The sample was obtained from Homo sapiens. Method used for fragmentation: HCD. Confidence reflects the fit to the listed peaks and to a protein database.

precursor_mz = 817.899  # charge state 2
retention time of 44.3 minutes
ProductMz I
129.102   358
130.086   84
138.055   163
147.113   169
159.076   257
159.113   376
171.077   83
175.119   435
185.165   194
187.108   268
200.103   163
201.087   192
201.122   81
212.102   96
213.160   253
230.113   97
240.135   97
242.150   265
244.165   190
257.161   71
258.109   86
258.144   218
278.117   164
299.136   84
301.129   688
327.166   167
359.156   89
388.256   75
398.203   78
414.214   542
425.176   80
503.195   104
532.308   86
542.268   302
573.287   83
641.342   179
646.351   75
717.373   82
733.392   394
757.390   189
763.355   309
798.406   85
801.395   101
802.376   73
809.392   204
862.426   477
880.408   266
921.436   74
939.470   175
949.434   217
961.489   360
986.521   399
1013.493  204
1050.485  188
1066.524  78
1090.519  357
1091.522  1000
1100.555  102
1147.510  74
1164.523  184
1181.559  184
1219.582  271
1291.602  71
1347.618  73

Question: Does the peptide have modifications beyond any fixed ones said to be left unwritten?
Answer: No, none to report.

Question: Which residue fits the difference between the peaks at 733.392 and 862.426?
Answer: The spacing comes out at 129.034. That corresponds to glutamate (E), residue mass 129.043.

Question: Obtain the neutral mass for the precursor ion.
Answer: Neutral mass = 2 × (m/z − 1.00728) = 1633.783 Da.

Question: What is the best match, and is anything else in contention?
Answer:
- SVTGAEEVESNGSLQK 99%

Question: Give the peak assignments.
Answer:
147.113,y1
388.256,y3
532.308,y5
646.351,y6
733.392,y7
862.426,y8
961.489,y9
1219.582,y11
187.108,b2
129.102,y1-18
130.086,y1-17
257.161,y2-18
258.144,y2-17
327.166,b4-18
398.203,b5-18
159.113,a2
809.392,parent-17^2
212.102,internal TGA-18
230.113,internal TGA
258.109,internal GAE
359.156,internal TGAE

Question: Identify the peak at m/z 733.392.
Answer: m/z 733.392 is due to y7, that is, the last 7 residues (SNGSLQK), charge 1+.